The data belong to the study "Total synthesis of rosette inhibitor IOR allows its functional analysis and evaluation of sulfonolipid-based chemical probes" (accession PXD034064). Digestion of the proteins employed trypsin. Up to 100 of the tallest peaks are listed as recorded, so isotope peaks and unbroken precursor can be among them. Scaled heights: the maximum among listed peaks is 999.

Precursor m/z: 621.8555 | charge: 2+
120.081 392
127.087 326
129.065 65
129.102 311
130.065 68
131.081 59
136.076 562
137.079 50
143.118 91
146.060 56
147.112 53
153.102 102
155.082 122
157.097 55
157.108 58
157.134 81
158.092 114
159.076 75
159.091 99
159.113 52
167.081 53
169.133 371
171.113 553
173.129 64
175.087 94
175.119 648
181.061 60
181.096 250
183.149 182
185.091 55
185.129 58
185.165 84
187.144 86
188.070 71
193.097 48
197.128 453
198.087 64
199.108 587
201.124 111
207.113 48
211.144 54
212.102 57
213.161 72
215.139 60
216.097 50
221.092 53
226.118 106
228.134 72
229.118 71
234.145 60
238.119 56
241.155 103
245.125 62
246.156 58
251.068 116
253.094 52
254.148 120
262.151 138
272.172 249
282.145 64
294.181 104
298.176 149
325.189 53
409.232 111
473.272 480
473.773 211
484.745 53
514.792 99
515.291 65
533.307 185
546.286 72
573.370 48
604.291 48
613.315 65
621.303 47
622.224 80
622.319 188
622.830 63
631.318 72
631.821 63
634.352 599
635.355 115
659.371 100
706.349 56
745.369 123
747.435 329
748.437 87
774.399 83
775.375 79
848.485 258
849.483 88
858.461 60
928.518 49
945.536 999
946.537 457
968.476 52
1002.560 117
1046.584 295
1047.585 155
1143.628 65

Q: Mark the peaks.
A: 157.108: y1-H2O | 158.092: y1-NH3 | 169.133: a2 | 175.119: y1 | 197.128: b2 | 245.125: y2-NH3 | 262.151: y2 | 298.176: b3 | 473.272: y9^2 | 473.773: y9^2 M+1 | 514.792: y10-H2O^2 | 515.291: y10-H2O^2 M+1 | 533.307: y5 | 634.352: y6 | 635.355: y6 M+1 | 747.435: y7 | 748.437: y7 M+1 | 848.485: y8 | 849.483: y8 M+1 | 928.518: y9-NH3 | 945.536: y9 | 946.537: y9 M+1 | 1046.584: y10 | 1047.585: y10 M+1 | 1143.628: y11

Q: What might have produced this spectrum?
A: VPTPTITGTISR
Posterior probability: 99%

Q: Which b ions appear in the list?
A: b2 and b3.